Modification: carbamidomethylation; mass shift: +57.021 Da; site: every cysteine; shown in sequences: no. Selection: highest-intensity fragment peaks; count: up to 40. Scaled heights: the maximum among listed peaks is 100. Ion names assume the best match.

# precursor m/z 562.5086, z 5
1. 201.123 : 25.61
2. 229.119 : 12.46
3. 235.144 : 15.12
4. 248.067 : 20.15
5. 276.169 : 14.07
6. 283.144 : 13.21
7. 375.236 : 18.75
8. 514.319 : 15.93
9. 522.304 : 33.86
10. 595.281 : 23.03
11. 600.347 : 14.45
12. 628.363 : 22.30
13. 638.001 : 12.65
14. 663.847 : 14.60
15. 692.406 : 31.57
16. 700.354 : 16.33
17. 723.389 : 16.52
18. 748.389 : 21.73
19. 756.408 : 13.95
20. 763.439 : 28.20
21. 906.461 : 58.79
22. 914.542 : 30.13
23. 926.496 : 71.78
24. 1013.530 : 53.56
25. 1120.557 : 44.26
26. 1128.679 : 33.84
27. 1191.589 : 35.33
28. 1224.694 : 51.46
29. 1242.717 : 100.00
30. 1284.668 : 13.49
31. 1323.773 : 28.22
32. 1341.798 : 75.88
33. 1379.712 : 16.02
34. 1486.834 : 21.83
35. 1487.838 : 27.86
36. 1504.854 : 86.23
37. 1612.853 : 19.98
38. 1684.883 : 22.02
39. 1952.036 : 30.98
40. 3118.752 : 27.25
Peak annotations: 914.542 [y(8)], 514.319 [y(9)++], 1128.679 [y(10)], 1242.717 [y(11)], 1341.798 [y(12)], 1504.854 [y(13)], 628.363 [b(6)], 906.461 [b(8)], 1120.557 [b(10)], 1191.589 [b(11)], 1224.694 [y(11)-H2O], 1323.773 [y(12)-H2O], 1486.834 [y(13)-H2O], 1487.838 [y(13)-NH3]
Hits:
1. SAVKELYDVDALYVNTLIRPN[Deamidated]GTKK 0.70

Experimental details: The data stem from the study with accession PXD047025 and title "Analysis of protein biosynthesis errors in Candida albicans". Derived from Candida albicans. Glass-bead lysis, then 12% SDS-PAGE with 8 gel fractions per lane and in-gel tryptic digestion. C18 nanoLC with a 92 min gradient on a Q Exactive, DDA top-10 HCD. Reinjections used exclusion lists of the most abundant peptides. Sample details: strain: T0; genotype: wild type; material: cells; medium: YPD; time: exponential phase (OD 1.0-1.5). Proteins were subjected to digestion with trypsin. The mass spectrometer was Q Exactive.